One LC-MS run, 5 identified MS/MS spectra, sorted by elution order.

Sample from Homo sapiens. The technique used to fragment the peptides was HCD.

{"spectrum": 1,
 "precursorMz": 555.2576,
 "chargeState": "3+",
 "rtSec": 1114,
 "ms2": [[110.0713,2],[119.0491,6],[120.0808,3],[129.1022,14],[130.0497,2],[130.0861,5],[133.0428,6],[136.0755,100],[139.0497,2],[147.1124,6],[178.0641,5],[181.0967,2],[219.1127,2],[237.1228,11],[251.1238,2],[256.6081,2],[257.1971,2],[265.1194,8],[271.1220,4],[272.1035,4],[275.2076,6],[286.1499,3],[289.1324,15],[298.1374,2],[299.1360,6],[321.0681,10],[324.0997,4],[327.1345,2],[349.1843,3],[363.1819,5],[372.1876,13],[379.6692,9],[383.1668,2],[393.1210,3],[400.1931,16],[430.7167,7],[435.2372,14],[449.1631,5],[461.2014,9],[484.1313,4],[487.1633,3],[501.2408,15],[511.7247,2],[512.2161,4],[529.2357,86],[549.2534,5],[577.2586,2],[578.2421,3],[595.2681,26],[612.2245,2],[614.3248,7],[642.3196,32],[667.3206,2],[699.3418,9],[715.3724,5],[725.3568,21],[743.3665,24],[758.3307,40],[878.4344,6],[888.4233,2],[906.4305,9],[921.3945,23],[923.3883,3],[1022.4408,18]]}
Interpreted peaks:
mz,ion
129.1022,y1-H2O
130.0861,y1-NH3
133.0428,imm C(cam)
136.0755,imm Y
147.1124,y1
256.6081,b4-NH3++
257.1971,y2-H2O
265.1194,b4++
275.2076,y2
286.1499,b2
289.1324,int(C[Carbamidomethyl]K)
298.1374,y4++
299.1360,int(YY-CO)
321.0681,int(C[Carbamidomethyl]C[Carbamidomethyl])
324.0997,int(YC[Carbamidomethyl])
327.1345,int(YY)
363.1819,b6-H2O++
372.1876,b6++
379.6692,y5++
383.1668,b3-NH3
400.1931,b3
435.2372,y3
449.1631,int(C[Carbamidomethyl]C[Carbamidomethyl]K)
461.2014,y6++
484.1313,int(YC[Carbamidomethyl]C[Carbamidomethyl])
487.1633,int(YYC[Carbamidomethyl])
501.2408,a4
511.7247,y7++
529.2357,b4
549.2534,parent-H2O+++
577.2586,y4-H2O
578.2421,y4-NH3
595.2681,y4
612.2245,int(YC[Carbamidomethyl]C[Carbamidomethyl]K)
614.3248,a5
642.3196,b5
715.3724,a6
725.3568,b6-H2O
743.3665,b6
758.3307,y5
878.4344,a7
888.4233,b7-H2O
906.4305,b7
921.3945,y6
1022.4408,y7
Putative peptide: RENELTYYC[Carbamidomethyl]C[Carbamidomethyl]KK, probability 99%

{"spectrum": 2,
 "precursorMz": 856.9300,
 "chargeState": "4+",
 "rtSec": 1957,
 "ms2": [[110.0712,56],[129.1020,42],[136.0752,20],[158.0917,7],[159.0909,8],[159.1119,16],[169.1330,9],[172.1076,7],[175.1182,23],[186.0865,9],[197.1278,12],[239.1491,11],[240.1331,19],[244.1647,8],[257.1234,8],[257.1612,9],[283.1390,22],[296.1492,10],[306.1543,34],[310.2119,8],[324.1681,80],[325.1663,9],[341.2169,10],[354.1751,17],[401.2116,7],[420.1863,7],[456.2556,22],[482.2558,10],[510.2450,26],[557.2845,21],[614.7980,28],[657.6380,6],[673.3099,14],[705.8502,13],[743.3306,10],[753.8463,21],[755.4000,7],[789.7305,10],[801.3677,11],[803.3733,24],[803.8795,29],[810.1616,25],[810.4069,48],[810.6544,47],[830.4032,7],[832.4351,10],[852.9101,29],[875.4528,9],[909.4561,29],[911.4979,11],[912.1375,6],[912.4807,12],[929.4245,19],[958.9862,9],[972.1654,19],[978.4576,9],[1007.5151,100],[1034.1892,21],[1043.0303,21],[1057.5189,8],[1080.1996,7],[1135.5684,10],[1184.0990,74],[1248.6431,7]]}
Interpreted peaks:
mz,ion
110.0712,imm H
136.0752,imm Y
158.0917,y1-NH3
159.0909,imm W
159.1119,a2
169.1330,int(PV-CO)
175.1182,y1
186.0865,int(GQ)
197.1278,int(PV)
257.1234,int(QQ)
257.1612,int(QK)
283.1390,int(PGQ)
306.1543,b3-H2O
310.2119,int(PVL)
324.1681,b3
354.1751,int(PGQA)
401.2116,y3
420.1863,int(YQQ)
456.2556,y8++
510.2450,b4
557.2845,y10++
614.7980,y11++
673.3099,b5
705.8502,b12++
753.8463,y13++
755.4000,y7
789.7305,y22+++
801.3677,b6
803.3733,y14++
803.8795,y14++ M+1
832.4351,y23+++
852.9101,y15++
909.4561,y16++
911.4979,y8
929.4245,b7
958.9862,y17++
972.1654,y26+++
1007.5151,y18++
1034.1892,y27+++
1043.0303,y19++
1057.5189,b8
1135.5684,y21++
1184.0990,y22++
Putative peptide: SVHWYQQKPGQAPVLVVYDDSDRPSGIPER selected as M+1, probability 90%

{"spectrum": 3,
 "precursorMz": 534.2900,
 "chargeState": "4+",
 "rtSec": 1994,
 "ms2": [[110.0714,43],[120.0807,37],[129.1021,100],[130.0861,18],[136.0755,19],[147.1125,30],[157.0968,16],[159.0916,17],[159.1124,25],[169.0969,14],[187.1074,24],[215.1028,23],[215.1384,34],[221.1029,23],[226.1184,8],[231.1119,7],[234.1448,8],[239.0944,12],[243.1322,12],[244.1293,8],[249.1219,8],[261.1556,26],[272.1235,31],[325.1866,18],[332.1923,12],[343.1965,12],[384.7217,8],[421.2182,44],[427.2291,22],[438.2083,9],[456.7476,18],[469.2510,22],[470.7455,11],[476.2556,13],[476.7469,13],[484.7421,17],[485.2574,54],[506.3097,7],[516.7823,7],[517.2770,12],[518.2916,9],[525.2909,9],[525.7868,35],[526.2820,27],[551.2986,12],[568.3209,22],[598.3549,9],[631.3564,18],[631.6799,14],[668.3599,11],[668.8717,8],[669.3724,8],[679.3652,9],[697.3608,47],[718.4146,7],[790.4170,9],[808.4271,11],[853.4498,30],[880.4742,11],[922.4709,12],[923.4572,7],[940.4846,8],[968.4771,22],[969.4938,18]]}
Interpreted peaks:
mz,ion
110.0714,imm H
120.0807,imm F
129.1021,y1-H2O
130.0861,y1-NH3
147.1125,y1
215.1384,a2
234.1448,y2
243.1322,b2
631.3564,y16+++
668.8717,y11++
669.3724,y11++ M+1
718.4146,y12++
880.4742,y7
Putative peptide: LEFTAHVLSQKFEKELSK, probability 90%

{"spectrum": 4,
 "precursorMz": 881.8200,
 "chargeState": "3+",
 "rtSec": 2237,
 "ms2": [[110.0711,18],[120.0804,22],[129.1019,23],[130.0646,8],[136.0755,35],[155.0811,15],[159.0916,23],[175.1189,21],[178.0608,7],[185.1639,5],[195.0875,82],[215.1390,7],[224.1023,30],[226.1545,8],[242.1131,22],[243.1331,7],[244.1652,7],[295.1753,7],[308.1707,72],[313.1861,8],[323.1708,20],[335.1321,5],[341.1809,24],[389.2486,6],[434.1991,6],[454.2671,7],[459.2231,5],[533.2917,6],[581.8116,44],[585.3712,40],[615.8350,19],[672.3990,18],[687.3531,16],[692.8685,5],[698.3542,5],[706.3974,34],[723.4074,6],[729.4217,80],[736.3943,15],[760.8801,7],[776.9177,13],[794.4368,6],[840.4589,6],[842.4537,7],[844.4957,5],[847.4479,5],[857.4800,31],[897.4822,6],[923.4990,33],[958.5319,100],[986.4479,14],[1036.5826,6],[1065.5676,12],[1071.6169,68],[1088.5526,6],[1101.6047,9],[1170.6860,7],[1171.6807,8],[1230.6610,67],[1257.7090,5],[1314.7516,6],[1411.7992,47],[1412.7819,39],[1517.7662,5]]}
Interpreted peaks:
mz,ion
159.0916,imm W
175.1189,y1
224.1023,int(PGS-H2O)
242.1131,int(PGS)
341.1809,int(PGSV)
389.2486,y3
454.2671,int(PGSVI)
585.3712,y5
672.3990,y6
698.3542,int(PTLWAE)
706.3974,y14++
729.4217,y7
840.4589,y8-NH3
857.4800,y8
958.5319,y9
1071.6169,y10
1170.6860,y11
1171.6807,y11 M+1
1257.7090,y12
1314.7516,y13
1411.7992,y14
Putative peptide: [Acetyl]-GPLPKPTLWAEPGSVITQGSPVTLR, probability 85% or GPLPK[Acetyl]PTLWAEPGSVITQGSPVTLR, probability 15%
The site of the modification is ambiguous.

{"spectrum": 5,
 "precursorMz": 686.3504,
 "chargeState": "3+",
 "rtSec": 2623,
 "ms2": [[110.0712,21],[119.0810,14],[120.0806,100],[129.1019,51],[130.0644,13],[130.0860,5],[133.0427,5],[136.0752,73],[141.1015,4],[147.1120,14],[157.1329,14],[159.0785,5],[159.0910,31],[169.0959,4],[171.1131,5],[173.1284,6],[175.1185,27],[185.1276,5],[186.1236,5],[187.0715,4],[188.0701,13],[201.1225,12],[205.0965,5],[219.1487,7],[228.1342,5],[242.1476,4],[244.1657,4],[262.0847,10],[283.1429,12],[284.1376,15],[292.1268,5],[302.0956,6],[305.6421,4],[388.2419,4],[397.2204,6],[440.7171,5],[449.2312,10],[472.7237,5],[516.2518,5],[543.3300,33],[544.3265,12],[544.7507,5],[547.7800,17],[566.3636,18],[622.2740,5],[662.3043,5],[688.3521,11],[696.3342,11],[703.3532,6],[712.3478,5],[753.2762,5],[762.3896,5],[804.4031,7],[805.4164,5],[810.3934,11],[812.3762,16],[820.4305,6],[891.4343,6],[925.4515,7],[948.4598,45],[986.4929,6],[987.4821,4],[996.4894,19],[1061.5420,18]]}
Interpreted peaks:
mz,ion
129.1019,y1-H2O
130.0860,y1-NH3
133.0427,imm C(cam)
136.0752,imm Y
147.1120,y1
159.0910,imm W
242.1476,int(AIG)
397.2204,int(PWL)
543.3300,y4
703.3532,y5
804.4031,y6
812.3762,b6
891.4343,y7
925.4515,b7
948.4598,y8
996.4894,b8
1061.5420,y9
Putative peptide: YGKWYNLAIGSTC[Carbamidomethyl]PWLK, probability 99%